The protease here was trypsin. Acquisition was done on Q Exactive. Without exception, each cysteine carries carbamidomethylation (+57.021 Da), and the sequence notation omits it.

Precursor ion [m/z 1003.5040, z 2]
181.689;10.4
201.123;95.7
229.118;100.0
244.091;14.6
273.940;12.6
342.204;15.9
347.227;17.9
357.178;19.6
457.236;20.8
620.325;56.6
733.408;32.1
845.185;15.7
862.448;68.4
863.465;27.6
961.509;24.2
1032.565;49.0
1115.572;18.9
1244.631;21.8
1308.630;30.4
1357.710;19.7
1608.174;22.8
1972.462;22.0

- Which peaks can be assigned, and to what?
  347.23 y3 +TVK; 620.33 y6 +ASD; 733.41 y7 +L; 862.45 y8 +E; 961.51 y9 +V; 1032.57 y10 +A; 1308.63 y12 +EM(ox); 229.12 b2 +DI; 342.20 b3 +I; 457.24 b4 +D; 1244.63 y12-CH4SO; 201.12 a2; 244.09 int(DQ); 357.18 int(IDQ)

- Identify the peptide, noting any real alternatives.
  DIIDQLEM(ox)AVELASDTVK
Chance of being right: 99%
Could also be: none

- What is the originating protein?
  Uncharacterized protein (MEDL_5311, A0A8S3Q418), residues 96 to 113.

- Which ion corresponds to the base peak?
  Identity of m/z 229.118: b2 - the first 2 residues (DI), charge 1+.

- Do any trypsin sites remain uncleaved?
  There are none.